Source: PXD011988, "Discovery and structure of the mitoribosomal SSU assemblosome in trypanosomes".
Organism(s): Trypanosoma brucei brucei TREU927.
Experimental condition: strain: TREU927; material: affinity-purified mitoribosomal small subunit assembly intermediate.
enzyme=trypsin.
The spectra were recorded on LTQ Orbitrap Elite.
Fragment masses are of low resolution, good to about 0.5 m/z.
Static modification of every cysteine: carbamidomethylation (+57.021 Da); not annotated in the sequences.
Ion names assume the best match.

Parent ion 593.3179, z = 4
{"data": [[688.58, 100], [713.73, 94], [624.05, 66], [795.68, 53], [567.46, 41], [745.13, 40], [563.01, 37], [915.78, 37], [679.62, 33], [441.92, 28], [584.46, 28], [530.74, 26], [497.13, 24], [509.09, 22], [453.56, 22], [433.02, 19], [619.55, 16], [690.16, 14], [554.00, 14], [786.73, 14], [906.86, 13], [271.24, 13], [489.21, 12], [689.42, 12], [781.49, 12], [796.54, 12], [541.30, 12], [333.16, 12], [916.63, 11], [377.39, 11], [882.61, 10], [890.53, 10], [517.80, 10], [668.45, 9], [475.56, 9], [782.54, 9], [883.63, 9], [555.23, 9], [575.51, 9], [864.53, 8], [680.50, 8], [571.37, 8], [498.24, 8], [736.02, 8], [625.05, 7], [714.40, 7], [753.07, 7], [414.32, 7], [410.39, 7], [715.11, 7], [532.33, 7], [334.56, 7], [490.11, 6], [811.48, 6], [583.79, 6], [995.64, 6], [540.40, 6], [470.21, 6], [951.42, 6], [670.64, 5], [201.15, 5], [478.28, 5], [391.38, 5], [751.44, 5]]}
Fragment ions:
- 333.16: y3
- 470.21: y4
- 541.30: y5
- 271.24: y5++
- 517.80: y9++
- 567.46: y10++
- 624.05: y11++
- 688.58: y12++
- 745.13: y13++
- 497.13: y13+++
- 795.68: y14++
- 571.37: b5
- 668.45: b6
- 781.49: b7
- 391.38: b7++
- 882.61: b8
- 441.92: b8++
- 995.64: b9
- 563.01: b10++
- 619.55: b11++
- 915.78: b16++
- 713.73: b19+++
- 751.44: y7-H2O
- 736.02: y13-H2O++
- 864.53: b8-H2O
- 554.00: b10-H2O++
- 414.32: a4
Call: LGRDEPLTLEIVQHLDAHTGR, 99%
Mass error: -1.1 ppm | Explained intensity: 62% | Protein: ATP synthase subunit beta, mitochondrial (Tb427.03.1380, Q9GPE9) | Location: 66-86